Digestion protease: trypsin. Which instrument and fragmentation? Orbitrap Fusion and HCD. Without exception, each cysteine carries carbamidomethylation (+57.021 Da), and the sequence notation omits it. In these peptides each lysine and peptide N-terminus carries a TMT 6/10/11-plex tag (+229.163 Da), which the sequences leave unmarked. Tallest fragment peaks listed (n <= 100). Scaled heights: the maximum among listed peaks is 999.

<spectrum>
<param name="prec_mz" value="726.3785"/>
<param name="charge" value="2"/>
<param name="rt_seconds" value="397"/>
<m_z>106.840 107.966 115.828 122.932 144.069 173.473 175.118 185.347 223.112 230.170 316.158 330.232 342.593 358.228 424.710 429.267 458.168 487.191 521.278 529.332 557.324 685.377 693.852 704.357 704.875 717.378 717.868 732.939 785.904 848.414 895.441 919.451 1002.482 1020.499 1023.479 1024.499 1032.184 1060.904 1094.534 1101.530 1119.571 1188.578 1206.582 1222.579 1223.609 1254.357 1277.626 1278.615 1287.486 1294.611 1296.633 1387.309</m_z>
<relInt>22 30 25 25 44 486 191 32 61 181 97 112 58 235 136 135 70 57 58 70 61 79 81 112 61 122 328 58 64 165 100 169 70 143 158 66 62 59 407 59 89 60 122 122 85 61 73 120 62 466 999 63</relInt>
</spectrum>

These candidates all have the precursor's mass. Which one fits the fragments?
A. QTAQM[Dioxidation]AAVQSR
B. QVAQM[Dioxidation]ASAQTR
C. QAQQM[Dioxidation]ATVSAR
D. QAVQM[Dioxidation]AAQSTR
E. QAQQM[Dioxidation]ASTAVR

The answer is C.

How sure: 0.85
Matched peaks: 175.118 = y1; 230.170 = tag ion; 316.158 = y3-17; 330.232 = a1; 358.228 = b1; 429.267 = b2; 529.332 = a3; 557.324 = b3; 685.377 = b4; 717.378 = prec-18^2+; 717.868 = prec-17^2+; 848.414 = b5; 895.441 = y8; 919.451 = b6; 1002.482 = b7-18; 1020.499 = b7; 1023.479 = y9; 1094.534 = y10; 1119.571 = b8; 1188.578 = b9-18; 1206.582 = b9; 1277.626 = b10